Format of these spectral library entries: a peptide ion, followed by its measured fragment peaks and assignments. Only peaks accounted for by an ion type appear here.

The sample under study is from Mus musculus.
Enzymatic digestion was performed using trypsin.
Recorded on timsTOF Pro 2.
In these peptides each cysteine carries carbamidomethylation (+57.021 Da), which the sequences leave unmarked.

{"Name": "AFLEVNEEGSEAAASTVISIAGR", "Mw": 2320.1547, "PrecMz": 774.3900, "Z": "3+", "mass_to_charge": [303.173, 325.150, 332.192, 343.159, 416.259, 461.238, 486.261, 503.291, 560.302, 616.375, 715.441, 816.496, 903.524, 932.441, 974.560, 1045.596, 1076.480, 1116.631, 1188.505, 1389.736], "ab": [7, 8, 12, 5, 14, 16, 7, 62, 11, 100, 51, 14, 42, 6, 29, 10, 5, 8, 6, 6], "label": ["y3", "EVN-H2O internal", "b3", "EVN internal", "y4", "b4", "y5-NH3", "y5", "b5", "y6", "y7", "y8", "y9", "b8", "y10", "y11", "b10", "y12", "b11-NH3", "y15"]}
Probability: 0.99

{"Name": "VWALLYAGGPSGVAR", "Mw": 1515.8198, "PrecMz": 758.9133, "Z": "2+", "mass_to_charge": [286.151, 357.188, 371.205, 470.273, 583.358, 586.326, 643.350, 683.348, 700.373, 771.410, 934.474, 1047.556, 1160.649, 1231.674, 1232.677], "ab": [17, 24, 10, 13, 7, 7, 12, 7, 69, 43, 100, 36, 6, 13, 13], "label": ["b2", "b3", "WAL internal", "b4", "b5", "y6", "y7", "y8-NH3", "y8", "y9", "y10", "y11", "y12", "y13", "y13 isotope"]}
Probability: 0.99